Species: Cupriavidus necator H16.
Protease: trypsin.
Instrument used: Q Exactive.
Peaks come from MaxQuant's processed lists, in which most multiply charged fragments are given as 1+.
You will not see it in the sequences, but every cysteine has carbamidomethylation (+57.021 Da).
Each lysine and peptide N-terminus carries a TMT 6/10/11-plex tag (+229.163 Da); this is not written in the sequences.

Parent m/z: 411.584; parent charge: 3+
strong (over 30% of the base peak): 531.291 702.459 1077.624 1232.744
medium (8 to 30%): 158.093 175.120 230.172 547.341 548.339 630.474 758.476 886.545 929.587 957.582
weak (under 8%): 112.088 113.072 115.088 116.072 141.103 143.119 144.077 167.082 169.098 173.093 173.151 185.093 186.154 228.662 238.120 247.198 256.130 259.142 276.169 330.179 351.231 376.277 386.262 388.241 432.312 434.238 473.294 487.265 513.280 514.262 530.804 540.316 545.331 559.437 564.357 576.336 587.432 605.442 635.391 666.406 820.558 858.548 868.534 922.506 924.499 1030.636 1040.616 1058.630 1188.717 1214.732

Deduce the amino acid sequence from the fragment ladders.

Neutral mass 1231.730 Da (precursor m/z 411.584, 3+).

y series (read from the C-terminus; start 19.018, water plus a proton):
y1 175.120: +156.102 = R
y2 276.169: +101.049 = T
y4 434.238: +158.069 = a gap that fits A + S, or G + T (order open)
y5 531.291: +97.053 = P
From the last y ion to the intact peptide (MH+): 701.45 = a gap that fits D + K(+229.16), after taking off the terminal +229.16 (order open)

b ladder, read from the N-terminal end, beginning with a proton (1.007):
b1 587.432: +586.425 = K(+229.16) with the terminal +229.16
b2 702.459: +115.027 = D
b4 886.545: +184.086 = a gap that fits P + S (order open)
b5 957.582: +71.037 = A
b6 1058.630: +101.048 = T
(MH+ - H2O) less the final b ion: 156.10 = R

Between the cleavages of b 886.545 and y 434.238, by the precursor mass: 87.04 = S

The spectrum matches KDPSATR, whose calculated mass is 1231.729 Da.

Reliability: almost certain
Interpreted peaks:
112.088: immonium R-NH3
158.093: y1-NH3
167.082: internal PS-H2O
173.093: internal AT
175.120: y1
185.093: internal PS
230.172: intact tag
238.120: internal PSA-H2O
256.130: internal PSA
259.142: y2-NH3
276.169: y2
330.179: y3-NH3
434.238: y4
513.280: y5-H2O
514.262: y5-NH3
531.291: y5
559.437: a1
587.432: b1
702.459: b2
858.548: a4
868.534: b4-H2O
886.545: b4
929.587: a5
957.582: b5
1030.636: a6
1040.616: b6-H2O
1058.630: b6
1232.744: precursor